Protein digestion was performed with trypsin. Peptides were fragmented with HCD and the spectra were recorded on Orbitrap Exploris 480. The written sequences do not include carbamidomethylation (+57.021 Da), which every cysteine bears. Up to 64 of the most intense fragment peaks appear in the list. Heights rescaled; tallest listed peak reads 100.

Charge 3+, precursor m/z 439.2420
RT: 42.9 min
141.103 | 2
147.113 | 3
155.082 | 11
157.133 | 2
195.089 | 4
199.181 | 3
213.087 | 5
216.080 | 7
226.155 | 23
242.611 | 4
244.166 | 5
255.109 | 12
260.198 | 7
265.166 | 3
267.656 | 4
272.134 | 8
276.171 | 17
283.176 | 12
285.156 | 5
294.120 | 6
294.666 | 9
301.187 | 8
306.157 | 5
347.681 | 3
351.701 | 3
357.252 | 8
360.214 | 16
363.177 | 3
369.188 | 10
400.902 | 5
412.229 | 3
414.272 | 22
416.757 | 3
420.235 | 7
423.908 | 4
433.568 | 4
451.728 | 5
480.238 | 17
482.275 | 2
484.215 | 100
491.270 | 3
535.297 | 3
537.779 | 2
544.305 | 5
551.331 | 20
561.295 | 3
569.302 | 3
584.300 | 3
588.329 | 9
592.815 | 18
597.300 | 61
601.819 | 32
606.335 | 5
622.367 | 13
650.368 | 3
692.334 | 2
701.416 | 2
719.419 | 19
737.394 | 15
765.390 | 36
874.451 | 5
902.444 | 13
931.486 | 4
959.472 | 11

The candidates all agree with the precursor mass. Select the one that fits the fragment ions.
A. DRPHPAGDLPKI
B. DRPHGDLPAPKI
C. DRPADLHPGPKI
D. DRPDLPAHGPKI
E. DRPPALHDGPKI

DRPDLPAHGPKI, choice D. Matched b and y ions per candidate: 7 for A, 7 for B, 10 for C, 21 for D and 11 for E.

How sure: 0.99
Labelled peaks: 260.198 y2 | 357.252 y3 | 414.272 y4 | 551.331 y5 | 276.171 y5²⁺ | 622.367 y6 | 719.419 y7 | 360.214 y7²⁺ | 416.757 y8²⁺ | 400.902 y11³⁺ | 272.134 b2 | 369.188 b3 | 484.215 b4 | 242.611 b4²⁺ | 597.300 b5 | 347.681 b6²⁺ | 765.390 b7 | 902.444 b8 | 451.728 b8²⁺ | 959.472 b9 | 480.238 b9²⁺ | 592.815 b11²⁺ | 267.656 y5-NH3²⁺ | 351.701 y7-NH3²⁺ | 255.109 b2-NH3 | 584.300 b11-NH3²⁺ | 569.302 a5 | 737.394 a7 | 874.451 a8 | 433.568 precursor-NH3³⁺ | 155.082 internal GP | 195.089 internal HG | 213.087 internal PD | 226.155 internal PK | 283.176 internal GPK | 306.157 internal PAH | 363.177 internal PAHG | 420.235 internal HGPK | 482.275 internal RPDL | 588.329 internal PAHGPK